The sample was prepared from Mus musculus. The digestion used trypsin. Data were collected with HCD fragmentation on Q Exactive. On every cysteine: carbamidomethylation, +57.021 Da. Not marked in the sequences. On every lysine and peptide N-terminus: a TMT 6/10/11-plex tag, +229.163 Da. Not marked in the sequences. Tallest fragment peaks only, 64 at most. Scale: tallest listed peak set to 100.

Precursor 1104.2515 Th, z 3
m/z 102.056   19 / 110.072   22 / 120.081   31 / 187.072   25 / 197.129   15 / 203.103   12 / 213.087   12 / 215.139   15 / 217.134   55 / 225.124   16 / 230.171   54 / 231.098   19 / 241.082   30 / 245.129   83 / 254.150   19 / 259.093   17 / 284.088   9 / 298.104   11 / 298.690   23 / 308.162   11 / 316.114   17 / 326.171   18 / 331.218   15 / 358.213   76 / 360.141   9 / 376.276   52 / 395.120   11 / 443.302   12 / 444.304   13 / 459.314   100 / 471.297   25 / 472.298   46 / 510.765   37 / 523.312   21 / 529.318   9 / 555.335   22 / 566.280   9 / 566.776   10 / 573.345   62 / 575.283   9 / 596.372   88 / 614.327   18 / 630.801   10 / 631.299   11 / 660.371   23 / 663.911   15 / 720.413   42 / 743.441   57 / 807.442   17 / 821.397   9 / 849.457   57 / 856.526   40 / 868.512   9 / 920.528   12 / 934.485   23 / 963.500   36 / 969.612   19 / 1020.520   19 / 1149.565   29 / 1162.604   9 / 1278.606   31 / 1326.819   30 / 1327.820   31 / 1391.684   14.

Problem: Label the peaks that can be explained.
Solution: 102.056 is imm(E) | 110.072 is imm(H) | 120.081 is imm(F) | 230.171 is whole tag | 298.104 is internal GEE-H2O | 316.114 is internal GEE | 331.218 is a1+ | 358.213 is internal LPF | 360.141 is internal TEE | 376.276 is y1+ | 444.304 is a2+ | 459.314 is y2-CH4SO+ | 471.297 is internal LPFL | 472.298 is b2+ | 523.312 is y2+ | 555.335 is b3-H2O+ | 573.345 is b3+ | 596.372 is y3-CH4SO+ | 660.371 is y3+ | 720.413 is b4+ | 743.441 is y4-CH4SO+ | 807.442 is y4+ | 849.457 is b5+ | 856.526 is y5-CH4SO+ | 920.528 is y5+ | 963.500 is b6+ | 969.612 is y6-CH4SO+ | 1020.520 is b7+ | 1149.565 is b8+ | 1278.606 is b9+ | 1326.819 is y9-CH4SO+ | 1327.820 is y9-CH4SO+ M+1 | 1391.684 is b10+

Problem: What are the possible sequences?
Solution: EITFENGEELTEEGLPFLILFHM[Oxidation]K
Estimated confidence: 99%